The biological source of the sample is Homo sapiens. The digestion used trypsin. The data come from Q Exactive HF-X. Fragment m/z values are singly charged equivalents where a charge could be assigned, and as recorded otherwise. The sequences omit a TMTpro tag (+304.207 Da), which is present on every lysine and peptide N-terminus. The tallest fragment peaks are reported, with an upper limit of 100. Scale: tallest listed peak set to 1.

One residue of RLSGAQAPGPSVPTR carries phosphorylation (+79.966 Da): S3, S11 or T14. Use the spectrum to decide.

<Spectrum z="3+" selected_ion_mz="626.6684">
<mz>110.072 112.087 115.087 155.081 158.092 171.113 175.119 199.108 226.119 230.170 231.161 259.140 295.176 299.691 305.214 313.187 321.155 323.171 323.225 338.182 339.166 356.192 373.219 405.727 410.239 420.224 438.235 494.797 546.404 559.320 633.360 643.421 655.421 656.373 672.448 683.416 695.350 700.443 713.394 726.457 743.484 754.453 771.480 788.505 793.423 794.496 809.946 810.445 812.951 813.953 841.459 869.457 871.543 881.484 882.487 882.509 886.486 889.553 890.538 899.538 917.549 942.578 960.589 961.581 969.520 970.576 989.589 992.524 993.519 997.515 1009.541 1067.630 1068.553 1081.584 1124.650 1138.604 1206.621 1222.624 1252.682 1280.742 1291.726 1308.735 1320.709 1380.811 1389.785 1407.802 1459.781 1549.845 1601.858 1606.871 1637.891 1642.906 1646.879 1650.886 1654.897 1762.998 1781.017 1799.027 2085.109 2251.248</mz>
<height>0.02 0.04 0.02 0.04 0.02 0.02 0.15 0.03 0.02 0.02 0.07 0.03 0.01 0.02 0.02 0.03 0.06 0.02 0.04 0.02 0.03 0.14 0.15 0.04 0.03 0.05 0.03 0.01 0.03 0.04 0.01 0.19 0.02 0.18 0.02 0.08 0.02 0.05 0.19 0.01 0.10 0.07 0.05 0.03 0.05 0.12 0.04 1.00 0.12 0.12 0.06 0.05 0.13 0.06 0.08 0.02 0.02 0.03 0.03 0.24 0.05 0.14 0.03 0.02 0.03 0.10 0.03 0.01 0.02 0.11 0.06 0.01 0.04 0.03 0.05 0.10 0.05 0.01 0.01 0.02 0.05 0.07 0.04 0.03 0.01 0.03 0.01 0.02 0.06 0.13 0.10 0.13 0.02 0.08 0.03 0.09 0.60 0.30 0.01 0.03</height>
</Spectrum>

RLS[+79.9663]GAQAPGPSVPTR, modified at S3. The ions y(6) at 656.373, y(7) at 713.394 and y(8) at 810.445 fit S3 and not S11. The assignment to S3 agrees with y(6) at 656.373, y(7) at 713.394 and y(8) at 810.445, while the assignment to T14 does not.

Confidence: firm, 99%
Marked peaks:
y(1)	175.119
y(3)	373.219
y(5)	559.320
y(6)	656.373
y(7)	713.394
y(8)	810.445
y(8)++	405.727
y(9)	881.484
y(10)	1009.541
b(1)++	231.161
b(5)	869.457
b(6)	997.515
b(7)	1068.553
b(9)	1222.624
y(1)-NH3	158.092
y(2)-NH3	259.140
y(3)-NH3	356.192
y(8)-NH3	793.423
y(10)-NH3	992.524
y(13)-H3PO4	1206.621
b(3)-H3PO4	643.421
b(4)-H3PO4	700.443
b(5)-H3PO4	771.480
b(6)-H3PO4	899.538
b(7)-H3PO4	970.576
b(8)-H3PO4	1067.630
b(9)-H3PO4	1124.650
b(11)-H3PO4	1308.735
b(11)-NH3++	695.350
b(12)-H3PO4	1407.802
a(2)	546.404
a(5)	841.459
a(6)	969.520
PG internal	155.081
PT-CO internal	171.113
PT internal	199.108
APG internal	226.119
APGP internal	323.171
PGPS internal	339.166
PGPSV internal	438.235
Imm-R-NH3	112.087
whole tag	305.214